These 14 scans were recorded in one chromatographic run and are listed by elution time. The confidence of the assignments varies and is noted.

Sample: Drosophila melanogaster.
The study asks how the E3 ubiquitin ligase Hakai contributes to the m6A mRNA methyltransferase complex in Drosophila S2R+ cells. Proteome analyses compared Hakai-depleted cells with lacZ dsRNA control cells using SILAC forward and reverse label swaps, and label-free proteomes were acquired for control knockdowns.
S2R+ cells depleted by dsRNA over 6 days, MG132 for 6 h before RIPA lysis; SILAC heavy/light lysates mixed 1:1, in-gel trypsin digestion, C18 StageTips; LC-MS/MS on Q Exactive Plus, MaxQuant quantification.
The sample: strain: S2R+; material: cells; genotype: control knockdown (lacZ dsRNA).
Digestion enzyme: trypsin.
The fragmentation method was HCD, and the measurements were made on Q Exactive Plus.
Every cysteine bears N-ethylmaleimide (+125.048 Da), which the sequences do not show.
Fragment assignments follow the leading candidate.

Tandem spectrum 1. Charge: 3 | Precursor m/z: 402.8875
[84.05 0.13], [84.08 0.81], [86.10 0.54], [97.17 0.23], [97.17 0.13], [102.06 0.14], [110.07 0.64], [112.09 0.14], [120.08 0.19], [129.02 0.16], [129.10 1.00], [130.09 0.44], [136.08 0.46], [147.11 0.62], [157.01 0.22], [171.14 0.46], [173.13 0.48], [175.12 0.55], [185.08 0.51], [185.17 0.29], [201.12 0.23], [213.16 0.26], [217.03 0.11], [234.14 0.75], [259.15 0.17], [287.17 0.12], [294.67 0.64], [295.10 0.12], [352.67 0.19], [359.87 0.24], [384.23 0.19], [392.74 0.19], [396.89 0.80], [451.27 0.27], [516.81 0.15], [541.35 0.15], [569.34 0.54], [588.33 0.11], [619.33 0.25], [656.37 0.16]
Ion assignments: [(175.12, "y1 +R"), (451.27, "y3 +YI"), (588.33, "y4 +H"), (294.67, "y4 2+"), (359.87, "y8 3+"), (619.33, "b5"), (102.06, "a1"), (201.12, "a2"), (396.89, "prec-H2O 3+"), (84.05, "imm. E-H2O"), (86.10, "imm. L/I"), (110.07, "imm. H"), (112.09, "imm. R-NH3"), (136.08, "imm. Y")]
Leading candidate: EVRPHHYIR, 40%

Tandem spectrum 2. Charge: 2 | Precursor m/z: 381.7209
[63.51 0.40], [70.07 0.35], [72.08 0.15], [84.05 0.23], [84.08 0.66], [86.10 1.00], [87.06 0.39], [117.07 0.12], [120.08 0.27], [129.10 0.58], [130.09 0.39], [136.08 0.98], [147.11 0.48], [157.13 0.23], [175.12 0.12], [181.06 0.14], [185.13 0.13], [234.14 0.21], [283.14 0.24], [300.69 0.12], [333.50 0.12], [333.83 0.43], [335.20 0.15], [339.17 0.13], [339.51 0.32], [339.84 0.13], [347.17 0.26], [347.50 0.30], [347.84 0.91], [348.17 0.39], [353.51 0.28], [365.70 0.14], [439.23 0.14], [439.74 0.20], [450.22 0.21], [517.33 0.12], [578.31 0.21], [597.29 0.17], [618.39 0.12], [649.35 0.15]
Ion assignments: [(147.11, "y1 +K"), (517.33, "y5"), (618.39, "y6 +T"), (129.10, "y1-H2O"), (130.09, "y1-NH3"), (300.69, "y6-H2O 2+"), (117.07, "a2"), (72.08, "imm. V"), (84.08, "imm. K-NH3"), (86.10, "imm. L/I")]
Leading candidate: GSTSVLAK, 75%; alternatively LAGSLSSK, 5%
The fragments do not clearly separate these candidates.

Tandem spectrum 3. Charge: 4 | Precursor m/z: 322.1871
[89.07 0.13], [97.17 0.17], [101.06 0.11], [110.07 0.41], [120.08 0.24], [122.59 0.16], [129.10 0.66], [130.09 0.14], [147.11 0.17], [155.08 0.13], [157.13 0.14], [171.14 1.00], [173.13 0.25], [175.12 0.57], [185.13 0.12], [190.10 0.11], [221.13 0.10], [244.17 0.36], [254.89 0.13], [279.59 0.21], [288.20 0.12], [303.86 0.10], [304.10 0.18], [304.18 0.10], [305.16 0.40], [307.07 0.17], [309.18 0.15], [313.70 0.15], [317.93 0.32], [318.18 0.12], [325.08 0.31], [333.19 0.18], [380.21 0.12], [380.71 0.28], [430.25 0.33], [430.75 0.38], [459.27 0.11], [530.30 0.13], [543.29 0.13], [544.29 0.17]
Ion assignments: no assignments
Leading candidate: not identified

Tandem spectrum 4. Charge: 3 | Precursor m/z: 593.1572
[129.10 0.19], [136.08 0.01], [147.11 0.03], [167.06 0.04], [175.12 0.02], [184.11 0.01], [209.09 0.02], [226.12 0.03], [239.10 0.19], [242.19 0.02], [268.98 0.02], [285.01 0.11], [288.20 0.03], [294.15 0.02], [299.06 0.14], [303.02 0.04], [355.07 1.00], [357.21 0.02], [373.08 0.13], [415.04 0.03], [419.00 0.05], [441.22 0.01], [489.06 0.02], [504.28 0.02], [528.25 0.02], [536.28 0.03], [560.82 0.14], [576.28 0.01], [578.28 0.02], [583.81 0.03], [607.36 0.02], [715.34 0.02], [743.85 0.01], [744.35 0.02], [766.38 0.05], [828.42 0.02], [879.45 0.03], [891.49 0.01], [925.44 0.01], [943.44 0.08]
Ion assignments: no assignments
Leading candidate: unidentified

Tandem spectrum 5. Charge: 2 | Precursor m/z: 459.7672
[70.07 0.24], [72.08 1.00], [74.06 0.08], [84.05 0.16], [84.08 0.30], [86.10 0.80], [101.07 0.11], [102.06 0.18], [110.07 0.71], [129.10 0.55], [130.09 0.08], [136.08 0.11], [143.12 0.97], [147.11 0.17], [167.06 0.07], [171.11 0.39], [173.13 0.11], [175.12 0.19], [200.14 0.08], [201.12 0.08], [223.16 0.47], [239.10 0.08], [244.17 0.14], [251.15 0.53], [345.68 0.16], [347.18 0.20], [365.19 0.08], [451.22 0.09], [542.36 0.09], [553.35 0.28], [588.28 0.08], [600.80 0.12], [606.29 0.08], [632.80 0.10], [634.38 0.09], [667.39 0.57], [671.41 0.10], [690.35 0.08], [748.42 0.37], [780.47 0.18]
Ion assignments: no assignments
Leading candidate: unknown

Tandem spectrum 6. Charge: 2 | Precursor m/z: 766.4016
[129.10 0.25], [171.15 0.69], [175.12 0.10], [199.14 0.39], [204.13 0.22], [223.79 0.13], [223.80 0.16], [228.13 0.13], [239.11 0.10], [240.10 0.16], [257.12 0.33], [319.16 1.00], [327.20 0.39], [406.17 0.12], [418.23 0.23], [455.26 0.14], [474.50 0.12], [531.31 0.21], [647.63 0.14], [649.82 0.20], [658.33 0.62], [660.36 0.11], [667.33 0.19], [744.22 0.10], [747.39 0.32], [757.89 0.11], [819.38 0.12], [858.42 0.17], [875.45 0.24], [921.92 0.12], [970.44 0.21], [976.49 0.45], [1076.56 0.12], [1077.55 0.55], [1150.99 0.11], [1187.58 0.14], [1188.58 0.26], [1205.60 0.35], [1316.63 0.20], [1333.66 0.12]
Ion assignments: no assignments
Leading candidate: unassigned

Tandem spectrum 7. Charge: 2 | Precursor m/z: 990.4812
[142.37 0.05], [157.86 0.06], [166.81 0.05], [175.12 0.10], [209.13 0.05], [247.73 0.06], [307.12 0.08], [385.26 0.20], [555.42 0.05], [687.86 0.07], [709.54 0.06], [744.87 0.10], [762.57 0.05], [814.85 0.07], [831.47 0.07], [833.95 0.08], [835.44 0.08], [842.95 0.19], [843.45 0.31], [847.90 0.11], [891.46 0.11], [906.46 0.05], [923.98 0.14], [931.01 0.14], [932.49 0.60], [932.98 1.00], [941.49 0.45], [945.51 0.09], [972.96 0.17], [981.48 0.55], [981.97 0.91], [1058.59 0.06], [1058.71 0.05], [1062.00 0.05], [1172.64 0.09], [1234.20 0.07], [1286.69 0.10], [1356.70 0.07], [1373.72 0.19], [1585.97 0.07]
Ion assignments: no assignments
Leading candidate: not identified

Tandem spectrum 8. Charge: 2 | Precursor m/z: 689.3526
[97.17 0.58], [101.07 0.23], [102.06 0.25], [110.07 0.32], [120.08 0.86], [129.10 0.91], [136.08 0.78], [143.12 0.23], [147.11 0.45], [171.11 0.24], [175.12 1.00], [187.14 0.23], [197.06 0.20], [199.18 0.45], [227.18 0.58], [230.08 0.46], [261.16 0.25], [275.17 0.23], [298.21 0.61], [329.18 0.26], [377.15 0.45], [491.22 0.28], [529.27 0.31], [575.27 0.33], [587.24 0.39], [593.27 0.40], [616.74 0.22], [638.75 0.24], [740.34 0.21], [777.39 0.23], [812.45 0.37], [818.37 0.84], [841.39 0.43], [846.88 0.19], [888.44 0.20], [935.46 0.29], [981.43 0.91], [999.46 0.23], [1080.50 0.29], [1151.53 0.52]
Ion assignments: [(175.12, "y1 +R"), (818.37, "y7"), (981.43, "y8 +Y"), (491.22, "y8 2+"), (1080.50, "y9 +V"), (1151.53, "y10 +A"), (227.18, "b2 +LI"), (298.21, "b3 +A"), (199.18, "a2"), (136.08, "imm. Y")]
Leading candidate: LIAVYPNDDTTR, 85%
Precursor mass error: -2.1 ppm | Explained intensity: 38%
Probably co-isolated: NDFSATFPSSM[Oxidation]R, charge 2, m/z 688.30; its peaks: b2 230.08, b3 377.15, y5 593.27, y6 740.34, y7 841.39, y9 999.46

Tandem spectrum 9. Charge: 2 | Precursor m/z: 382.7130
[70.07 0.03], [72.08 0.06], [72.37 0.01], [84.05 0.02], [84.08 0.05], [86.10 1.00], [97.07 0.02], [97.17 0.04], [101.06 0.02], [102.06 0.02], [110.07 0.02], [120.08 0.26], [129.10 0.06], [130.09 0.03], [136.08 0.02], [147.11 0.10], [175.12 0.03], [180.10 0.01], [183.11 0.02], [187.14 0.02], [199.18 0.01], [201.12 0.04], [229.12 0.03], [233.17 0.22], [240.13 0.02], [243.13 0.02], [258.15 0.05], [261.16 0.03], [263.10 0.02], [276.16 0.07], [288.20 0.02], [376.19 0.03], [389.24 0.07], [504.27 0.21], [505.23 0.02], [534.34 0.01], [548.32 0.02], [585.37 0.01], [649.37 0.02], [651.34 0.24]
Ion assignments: [(147.11, "y1 +K"), (651.34, "y6"), (201.12, "b2 +IS"), (504.27, "b5 +TTT"), (129.10, "y1-H2O"), (130.09, "y1-NH3"), (183.11, "b2-H2O"), (84.08, "imm. K-NH3"), (86.10, "imm. L/I")]
Leading candidate: ISTTTNK, 40%

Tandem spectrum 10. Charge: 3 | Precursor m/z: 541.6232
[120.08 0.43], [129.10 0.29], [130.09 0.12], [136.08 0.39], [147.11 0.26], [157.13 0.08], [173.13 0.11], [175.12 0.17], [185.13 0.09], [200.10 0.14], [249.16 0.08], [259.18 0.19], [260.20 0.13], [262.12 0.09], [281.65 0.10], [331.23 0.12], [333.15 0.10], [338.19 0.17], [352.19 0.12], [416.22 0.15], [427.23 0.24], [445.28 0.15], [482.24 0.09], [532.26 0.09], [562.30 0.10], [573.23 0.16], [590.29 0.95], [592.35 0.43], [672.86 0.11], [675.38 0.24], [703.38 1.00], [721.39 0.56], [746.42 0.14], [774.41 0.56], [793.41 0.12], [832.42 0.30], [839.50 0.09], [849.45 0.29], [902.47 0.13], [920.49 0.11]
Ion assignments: [(147.11, "y1 +K"), (590.29, "y4 +CSK"), (703.38, "y5 +L"), (352.19, "y5 2+"), (774.41, "y6 +A"), (849.45, "b8"), (129.10, "y1-H2O"), (130.09, "y1-NH3"), (832.42, "b8-NH3"), (416.22, "b8-H2O 2+"), (902.47, "b9-H2O"), (157.13, "int. AL-CO"), (185.13, "int. AL")]
Leading candidate: GGVSHPWKALCSKK, 60%

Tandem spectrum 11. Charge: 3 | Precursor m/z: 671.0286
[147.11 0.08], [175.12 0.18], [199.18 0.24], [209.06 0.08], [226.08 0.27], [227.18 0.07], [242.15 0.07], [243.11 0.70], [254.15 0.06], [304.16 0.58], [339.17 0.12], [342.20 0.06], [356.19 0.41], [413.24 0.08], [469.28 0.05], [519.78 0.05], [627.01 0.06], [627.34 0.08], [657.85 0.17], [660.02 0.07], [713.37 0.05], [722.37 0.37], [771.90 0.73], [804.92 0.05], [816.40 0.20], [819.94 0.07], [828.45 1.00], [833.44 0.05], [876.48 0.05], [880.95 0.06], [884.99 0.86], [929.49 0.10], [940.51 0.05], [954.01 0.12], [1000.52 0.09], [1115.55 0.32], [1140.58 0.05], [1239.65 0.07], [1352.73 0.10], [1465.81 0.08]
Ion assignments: [(175.12, "y1 +R"), (304.16, "y2 +E"), (519.78, "y8 2+"), (657.85, "y10 2+ +YL"), (722.37, "y11 2+ +E"), (771.90, "y12 2+ +V"), (828.45, "y13 2+ +L"), (884.99, "y14 2+ +L"), (243.11, "b2 +NQ"), (356.19, "b3 +L"), (469.28, "b4 +L"), (713.37, "y11-H2O 2+"), (819.94, "y13-NH3 2+"), (876.48, "y14-NH3 2+"), (940.51, "y15-NH3 2+"), (226.08, "b2-NH3"), (339.17, "b3-NH3"), (199.18, "int. LL-CO"), (227.18, "int. LL"), (242.15, "int. QL"), (342.20, "int. LVE")]
Leading candidate: NQLLVEYLHNVLRDER, 99%
Precursor mass error: -0.3 ppm | Explained intensity: 77%

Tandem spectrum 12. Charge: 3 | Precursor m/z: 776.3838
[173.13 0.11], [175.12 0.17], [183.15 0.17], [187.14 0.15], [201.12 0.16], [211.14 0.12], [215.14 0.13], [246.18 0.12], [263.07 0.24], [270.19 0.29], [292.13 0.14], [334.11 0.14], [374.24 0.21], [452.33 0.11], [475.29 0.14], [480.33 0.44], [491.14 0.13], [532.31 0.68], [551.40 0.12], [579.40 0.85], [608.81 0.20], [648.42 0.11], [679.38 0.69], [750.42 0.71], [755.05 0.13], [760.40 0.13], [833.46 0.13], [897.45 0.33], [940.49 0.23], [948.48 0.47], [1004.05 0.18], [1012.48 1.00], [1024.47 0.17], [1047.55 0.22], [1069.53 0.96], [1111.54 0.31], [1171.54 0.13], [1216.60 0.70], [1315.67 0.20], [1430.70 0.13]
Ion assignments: no assignments
Leading candidate: not identified

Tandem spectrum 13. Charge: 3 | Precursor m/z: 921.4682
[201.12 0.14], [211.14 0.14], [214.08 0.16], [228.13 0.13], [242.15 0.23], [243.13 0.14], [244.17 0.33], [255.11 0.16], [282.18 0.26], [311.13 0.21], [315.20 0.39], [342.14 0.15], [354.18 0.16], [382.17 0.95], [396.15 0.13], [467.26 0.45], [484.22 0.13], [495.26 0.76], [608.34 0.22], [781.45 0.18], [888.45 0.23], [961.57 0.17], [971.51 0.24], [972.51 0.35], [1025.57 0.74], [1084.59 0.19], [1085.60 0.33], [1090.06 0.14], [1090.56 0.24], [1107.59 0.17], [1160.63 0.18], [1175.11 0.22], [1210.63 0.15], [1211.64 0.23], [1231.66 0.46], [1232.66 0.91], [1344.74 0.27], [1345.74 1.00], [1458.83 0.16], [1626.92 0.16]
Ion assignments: no assignments
Leading candidate: unknown

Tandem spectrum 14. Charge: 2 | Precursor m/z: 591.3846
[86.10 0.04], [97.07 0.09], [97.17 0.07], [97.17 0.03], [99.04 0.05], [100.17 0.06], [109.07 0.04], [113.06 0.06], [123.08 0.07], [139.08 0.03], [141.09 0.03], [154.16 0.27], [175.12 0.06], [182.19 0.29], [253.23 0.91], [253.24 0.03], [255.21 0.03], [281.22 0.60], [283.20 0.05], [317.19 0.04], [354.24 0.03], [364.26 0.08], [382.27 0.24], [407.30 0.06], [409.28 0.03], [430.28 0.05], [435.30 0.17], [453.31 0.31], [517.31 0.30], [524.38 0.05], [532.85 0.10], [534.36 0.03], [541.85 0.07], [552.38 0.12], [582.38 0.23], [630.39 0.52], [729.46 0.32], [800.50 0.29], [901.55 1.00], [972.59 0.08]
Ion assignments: no assignments
Leading candidate: unidentified